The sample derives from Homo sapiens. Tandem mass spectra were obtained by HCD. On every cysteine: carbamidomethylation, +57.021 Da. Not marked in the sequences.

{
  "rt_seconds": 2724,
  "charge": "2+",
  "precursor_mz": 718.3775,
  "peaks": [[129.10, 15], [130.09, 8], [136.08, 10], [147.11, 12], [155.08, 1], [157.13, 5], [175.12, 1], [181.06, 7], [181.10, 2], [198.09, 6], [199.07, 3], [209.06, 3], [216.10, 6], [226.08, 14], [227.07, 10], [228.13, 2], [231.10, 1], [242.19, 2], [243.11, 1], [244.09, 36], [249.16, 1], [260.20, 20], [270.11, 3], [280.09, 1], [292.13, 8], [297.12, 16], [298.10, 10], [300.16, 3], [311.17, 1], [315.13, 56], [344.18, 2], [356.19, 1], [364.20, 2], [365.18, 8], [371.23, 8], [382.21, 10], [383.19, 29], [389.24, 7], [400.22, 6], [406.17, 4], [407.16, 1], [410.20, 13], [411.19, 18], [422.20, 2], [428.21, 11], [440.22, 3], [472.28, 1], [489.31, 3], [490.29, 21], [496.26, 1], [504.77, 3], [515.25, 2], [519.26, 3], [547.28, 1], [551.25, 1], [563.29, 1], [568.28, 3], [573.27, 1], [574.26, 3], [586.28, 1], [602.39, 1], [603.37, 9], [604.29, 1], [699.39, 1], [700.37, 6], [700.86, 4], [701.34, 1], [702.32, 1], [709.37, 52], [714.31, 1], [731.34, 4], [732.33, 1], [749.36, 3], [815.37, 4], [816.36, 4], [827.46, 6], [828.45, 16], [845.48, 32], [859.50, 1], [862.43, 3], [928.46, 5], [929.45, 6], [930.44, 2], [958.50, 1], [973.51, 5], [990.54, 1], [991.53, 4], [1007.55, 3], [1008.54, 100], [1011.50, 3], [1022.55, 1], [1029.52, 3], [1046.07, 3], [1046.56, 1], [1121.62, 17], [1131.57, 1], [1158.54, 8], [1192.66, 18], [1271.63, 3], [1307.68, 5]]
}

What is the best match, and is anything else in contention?
QDAIYQNLTQ[Deamidated]LK
Confidence: confident

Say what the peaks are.
147.11: y1
260.20: y2
389.24: y3
490.29: y4
603.37: y5
845.48: y7
1008.54: y8
504.77: y8++
1121.62: y9
1192.66: y10
1307.68: y11
244.09: b2
315.13: b3
428.21: b4
129.10: y1-H2O
130.09: y1-NH3
242.19: y2-H2O
371.23: y3-H2O
472.28: y4-H2O
827.46: y7-H2O
828.45: y7-NH3
990.54: y8-H2O
496.26: y8-NH3++
226.08: b2-H2O
227.07: b2-NH3
297.12: b3-H2O
298.10: b3-NH3
410.20: b4-H2O
411.19: b4-NH3
573.27: b5-H2O
574.26: b5-NH3
815.37: b7-H2O
816.36: b7-NH3
928.46: b8-H2O
1158.54: b10-H2O
1271.63: b11-H2O
216.10: a2
400.22: a4
709.37: prec-H2O++
228.13: int. NL
231.10: int. TQ[Deamidated]
243.11: int. QN
292.13: int. YQ
300.16: int. DAI
344.18: int. LTQ[Deamidated]
356.19: int. QNL
406.17: int. YQN
519.26: int. IYQN
136.08: Y immonium